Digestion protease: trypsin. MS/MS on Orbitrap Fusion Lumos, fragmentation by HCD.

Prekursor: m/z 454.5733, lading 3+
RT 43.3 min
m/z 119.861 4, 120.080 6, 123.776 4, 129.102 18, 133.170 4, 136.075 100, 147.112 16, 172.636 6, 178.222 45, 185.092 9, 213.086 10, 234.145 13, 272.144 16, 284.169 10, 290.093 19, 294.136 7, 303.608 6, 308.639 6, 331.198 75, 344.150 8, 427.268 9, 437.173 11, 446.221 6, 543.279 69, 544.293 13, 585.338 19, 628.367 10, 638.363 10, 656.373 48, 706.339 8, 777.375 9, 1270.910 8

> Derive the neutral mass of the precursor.
It is 1360.698 Da, since (m/z − 1.00728) × 3 gives that value.

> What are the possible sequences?
K[+114.0429]LASAAYPDPSK
Confidence: 99%

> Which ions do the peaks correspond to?
136.08: imm. Y
331.20: y3
543.28: y5
656.37: b6
585.34: b5
129.10: y1-H2O
272.14: y5(2+)
147.11: y1
234.15: y2
638.36: b6-H2O
213.09: internal-PD
284.17: b5-H2O(2+)
427.27: b3
185.09: internal-PS
777.38: y7
706.34: y6
446.22: y4

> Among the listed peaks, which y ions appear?
y1, y2, y3, y4, y5, y6 and y7.

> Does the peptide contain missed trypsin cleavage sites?
Missed cleavages: none.

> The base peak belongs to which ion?
The peak at m/z 136.075 comes from imm. Y, that is, the immonium ion of tyrosine.

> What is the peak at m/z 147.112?
Peak at m/z 147.112, assigned y1: the last residue (K), charge 1+.